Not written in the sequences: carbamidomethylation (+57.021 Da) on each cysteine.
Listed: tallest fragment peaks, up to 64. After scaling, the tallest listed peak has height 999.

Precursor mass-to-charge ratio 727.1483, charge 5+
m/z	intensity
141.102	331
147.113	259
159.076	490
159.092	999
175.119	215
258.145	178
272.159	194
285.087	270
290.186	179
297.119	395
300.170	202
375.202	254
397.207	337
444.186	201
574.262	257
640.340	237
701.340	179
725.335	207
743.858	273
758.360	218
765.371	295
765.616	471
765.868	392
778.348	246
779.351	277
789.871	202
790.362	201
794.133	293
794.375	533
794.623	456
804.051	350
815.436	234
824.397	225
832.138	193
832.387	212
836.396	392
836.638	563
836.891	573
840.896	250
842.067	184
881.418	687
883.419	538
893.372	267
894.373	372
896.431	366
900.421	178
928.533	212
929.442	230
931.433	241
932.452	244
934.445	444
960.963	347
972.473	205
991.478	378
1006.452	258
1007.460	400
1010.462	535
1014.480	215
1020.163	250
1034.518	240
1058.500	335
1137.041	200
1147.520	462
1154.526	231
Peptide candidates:
#1 SALWDSGLDYLHGTGHGVGSFLNVHEGPCGISYK as its M+1 isotope, probable, 90%
Modified residues: only the fixed ones | Chemical formula: C162H236N44O50S | Calculated monoisotopic mass: 3629.6998 Da | Intensity explained: 37% | Source protein: Xaa-Pro aminopeptidase 1 (XPNPEP1, Q9NQW7) | Location: 474-507 | Measured neutral mass: 3630.705 Da (M+1 peak) | Residues the ladder does not order: S1-A2, S6-L8, D9-L11, G13-H16, V18-V24, P28-I31, S32-Y33
Matched peaks: 147.11 [y1]; 159.08 [b2]; 159.09 [imm W]; 258.15 [internal SGL]; 272.16 [b3]; 375.20 [internal FLN]; 397.21 [y3]; 574.26 [y10²⁺]; 758.36 [y22³⁺]; 778.35 [b15-H2O²⁺]; 804.05 [y23³⁺]; 824.40 [y7]; 881.42 [y8]; 932.45 [y17²⁺]; 934.45 [y26³⁺]; 960.96 [y18²⁺]; 1010.46 [y9]; 1020.16 [y29³⁺]; 1058.50 [y30³⁺]; 1137.04 [y22²⁺]; 1147.52 [y10]

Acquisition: Species of origin: Homo sapiens. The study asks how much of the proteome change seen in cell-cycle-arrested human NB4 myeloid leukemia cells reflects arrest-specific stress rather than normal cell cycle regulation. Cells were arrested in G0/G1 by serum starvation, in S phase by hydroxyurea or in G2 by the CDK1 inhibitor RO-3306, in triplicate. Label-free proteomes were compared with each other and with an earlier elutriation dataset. The digestion used trypsin. MS2 fragmentation method: HCD.